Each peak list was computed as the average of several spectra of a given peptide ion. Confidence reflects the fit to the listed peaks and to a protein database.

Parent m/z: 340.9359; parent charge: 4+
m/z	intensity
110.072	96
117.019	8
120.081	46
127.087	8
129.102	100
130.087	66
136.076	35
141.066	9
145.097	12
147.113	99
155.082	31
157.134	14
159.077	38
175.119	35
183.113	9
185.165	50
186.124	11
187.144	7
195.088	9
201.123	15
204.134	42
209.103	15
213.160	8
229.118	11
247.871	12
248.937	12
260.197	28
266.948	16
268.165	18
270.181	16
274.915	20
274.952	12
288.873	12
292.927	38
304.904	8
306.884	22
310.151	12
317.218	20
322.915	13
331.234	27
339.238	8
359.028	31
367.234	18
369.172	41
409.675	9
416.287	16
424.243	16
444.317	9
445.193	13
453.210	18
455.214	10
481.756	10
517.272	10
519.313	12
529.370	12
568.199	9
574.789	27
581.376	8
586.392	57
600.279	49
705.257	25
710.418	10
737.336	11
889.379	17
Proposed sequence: VIDADHEHIAIK
P(correct): 0.99
Mods: none | Calculated mass: 1359.7147 Da | Share of listed intensity explained: 38% | Cleavages seen: 10 of 11 | Source protein: Small ribosomal subunit protein uS2 (rpsB, P0A7V0) | Protein's organism: Escherichia coli
Peaks accounted for:
147.113  y1+
260.197  y2+
331.234  y3+
444.317  y4+
581.376  y5+
710.418  y6+
424.243  y7++
481.756  y8++
517.272  y9++
574.789  y10++
213.160  b2+
129.102  y1-H2O+
130.087  y1-NH3+
185.165  a2+
110.072  H immonium

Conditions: Taxon: Escherichia coli. MS2 fragmentation method: HCD.